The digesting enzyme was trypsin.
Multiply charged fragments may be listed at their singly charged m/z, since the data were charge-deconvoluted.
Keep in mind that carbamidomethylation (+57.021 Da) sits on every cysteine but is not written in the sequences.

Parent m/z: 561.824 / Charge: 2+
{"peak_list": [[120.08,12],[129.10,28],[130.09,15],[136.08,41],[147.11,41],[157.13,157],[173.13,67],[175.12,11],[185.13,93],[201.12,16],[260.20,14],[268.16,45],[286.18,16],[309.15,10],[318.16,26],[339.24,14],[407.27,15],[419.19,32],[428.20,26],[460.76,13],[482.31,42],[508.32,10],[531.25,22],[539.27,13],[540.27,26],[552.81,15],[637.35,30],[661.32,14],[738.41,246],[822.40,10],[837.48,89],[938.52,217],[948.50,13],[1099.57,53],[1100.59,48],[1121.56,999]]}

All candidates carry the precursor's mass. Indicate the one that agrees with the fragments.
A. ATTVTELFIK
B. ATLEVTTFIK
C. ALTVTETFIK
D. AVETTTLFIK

ALTVTETFIK, labeled C. b and y ions with a match: 3 for A, 6 for B, 10 for C and 3 for D.

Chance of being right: 99%
Peak labels:
147.11,y1
260.20,y2
407.27,y3
508.32,y4
637.35,y5
738.41,y6
837.48,y7
938.52,y8
185.13,b2
286.18,b3
129.10,y1-H2O
130.09,y1-NH3
460.76,y8-H2O^2+
268.16,b3-H2O
157.13,a2
552.81,parent-H2O^2+
173.13,internal-TV-CO
201.12,internal-TV
120.08,Imm-F